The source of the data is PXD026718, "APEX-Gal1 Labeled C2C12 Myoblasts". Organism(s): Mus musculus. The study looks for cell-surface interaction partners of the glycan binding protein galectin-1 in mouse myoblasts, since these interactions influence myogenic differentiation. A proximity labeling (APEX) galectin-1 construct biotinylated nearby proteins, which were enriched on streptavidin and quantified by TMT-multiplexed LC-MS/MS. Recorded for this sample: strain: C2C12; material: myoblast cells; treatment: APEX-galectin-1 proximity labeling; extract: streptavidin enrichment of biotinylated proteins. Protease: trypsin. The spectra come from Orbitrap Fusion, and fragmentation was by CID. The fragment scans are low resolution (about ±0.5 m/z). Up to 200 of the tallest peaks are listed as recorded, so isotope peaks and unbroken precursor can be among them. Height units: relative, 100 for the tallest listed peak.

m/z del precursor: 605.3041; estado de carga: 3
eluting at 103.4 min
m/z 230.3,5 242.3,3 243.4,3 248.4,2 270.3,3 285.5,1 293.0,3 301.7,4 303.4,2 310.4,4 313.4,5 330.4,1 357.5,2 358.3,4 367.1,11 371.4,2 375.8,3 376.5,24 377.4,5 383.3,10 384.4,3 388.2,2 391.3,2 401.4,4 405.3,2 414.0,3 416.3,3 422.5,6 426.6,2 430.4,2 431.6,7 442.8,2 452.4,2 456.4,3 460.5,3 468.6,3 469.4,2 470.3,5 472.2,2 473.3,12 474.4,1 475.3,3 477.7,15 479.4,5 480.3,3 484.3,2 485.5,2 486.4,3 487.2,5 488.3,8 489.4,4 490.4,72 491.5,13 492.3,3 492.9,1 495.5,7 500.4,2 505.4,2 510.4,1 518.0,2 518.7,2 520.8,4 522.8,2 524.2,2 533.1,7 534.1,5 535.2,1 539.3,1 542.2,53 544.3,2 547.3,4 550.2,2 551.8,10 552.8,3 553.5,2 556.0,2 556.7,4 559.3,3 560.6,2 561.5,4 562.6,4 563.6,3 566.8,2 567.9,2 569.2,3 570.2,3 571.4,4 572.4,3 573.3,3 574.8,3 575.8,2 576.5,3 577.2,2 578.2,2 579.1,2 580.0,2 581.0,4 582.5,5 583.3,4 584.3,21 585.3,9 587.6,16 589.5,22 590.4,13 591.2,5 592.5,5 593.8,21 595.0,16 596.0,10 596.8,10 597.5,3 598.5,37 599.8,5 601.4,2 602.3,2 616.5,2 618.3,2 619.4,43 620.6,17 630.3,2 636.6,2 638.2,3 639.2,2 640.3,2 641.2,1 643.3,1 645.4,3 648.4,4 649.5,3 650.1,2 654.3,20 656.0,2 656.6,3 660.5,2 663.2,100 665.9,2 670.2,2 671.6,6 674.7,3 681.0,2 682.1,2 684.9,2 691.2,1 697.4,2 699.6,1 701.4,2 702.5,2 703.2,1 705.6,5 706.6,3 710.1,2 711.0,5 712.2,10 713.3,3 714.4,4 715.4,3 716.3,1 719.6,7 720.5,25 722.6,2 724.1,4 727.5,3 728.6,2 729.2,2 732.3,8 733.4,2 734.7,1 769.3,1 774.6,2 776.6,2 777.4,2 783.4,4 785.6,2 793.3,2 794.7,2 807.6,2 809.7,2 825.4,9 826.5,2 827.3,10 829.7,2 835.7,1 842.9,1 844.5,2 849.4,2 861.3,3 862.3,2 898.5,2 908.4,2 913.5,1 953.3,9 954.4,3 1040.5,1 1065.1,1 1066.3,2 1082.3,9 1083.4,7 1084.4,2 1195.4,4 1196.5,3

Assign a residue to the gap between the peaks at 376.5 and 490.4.
The observed gap, 113.9, agrees with the residue mass of asparagine (N), 114.0.

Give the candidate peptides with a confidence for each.
DEMHAQLQELENK(+229.16) [confident]

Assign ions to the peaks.
b11 2+ 663.2, y2 490.4, b9 2+ 542.2, y3 619.4, b10 2+ 598.5, y1 376.5, b10-H2O 2+ 589.5, b5 584.3, b8 2+ 477.7, y2 13C 491.5, y2-NH3 473.3, y4 2+ 367.1, y7 2+ 551.8, b6 712.2, b7 825.4, b9 1082.3, b5 13C 585.3, b8 953.3, b9 13C 1083.4, y1 13C 377.4, b8 13C 954.4, b6 13C 713.3, b7 13C 826.5, y2-NH3 13C 474.4

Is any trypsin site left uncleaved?
Count: 0.

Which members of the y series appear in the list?
y1, y2, y3, y4 and y7.

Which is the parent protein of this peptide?
SUN domain-containing protein 2 (Sun2, Q8BJS4), residues 493 to 505 (not unique: other genes encoding it, 1).